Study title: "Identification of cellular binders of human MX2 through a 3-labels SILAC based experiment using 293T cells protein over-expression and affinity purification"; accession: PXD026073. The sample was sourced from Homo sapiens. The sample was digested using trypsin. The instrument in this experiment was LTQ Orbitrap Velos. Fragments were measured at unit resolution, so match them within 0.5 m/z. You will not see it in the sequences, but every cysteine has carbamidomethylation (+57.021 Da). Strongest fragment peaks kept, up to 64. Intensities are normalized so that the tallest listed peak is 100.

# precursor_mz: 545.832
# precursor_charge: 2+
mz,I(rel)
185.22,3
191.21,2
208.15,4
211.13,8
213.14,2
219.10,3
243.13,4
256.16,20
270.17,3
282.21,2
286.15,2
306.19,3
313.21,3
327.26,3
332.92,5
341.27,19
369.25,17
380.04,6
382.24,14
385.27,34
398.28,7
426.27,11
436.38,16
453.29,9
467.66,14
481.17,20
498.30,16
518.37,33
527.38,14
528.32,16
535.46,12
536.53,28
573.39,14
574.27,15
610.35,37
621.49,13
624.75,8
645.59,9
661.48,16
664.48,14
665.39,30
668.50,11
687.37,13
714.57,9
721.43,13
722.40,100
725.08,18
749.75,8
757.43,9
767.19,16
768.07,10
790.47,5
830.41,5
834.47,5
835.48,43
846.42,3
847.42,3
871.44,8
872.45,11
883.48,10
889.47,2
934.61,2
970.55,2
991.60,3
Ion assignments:
722.40 y7
835.48 y8
518.37 y5
665.39 y6
256.16 b3
341.27 a4
369.25 b4
573.39 b6
426.27 b5
883.48 b9
398.28 a5
208.15 y2
991.60 y10
934.61 y9
191.21 y2-NH3
First choice: VGVIGFPNVGK[Label:2H(4)] (firm)
Mods: a SILAC label on K11; Molecular formula: C51H79[2H]4N13O13; Monoisotopic mass: 1089.6484 Da; Intensity explained: 38%; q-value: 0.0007; Species: Homo sapiens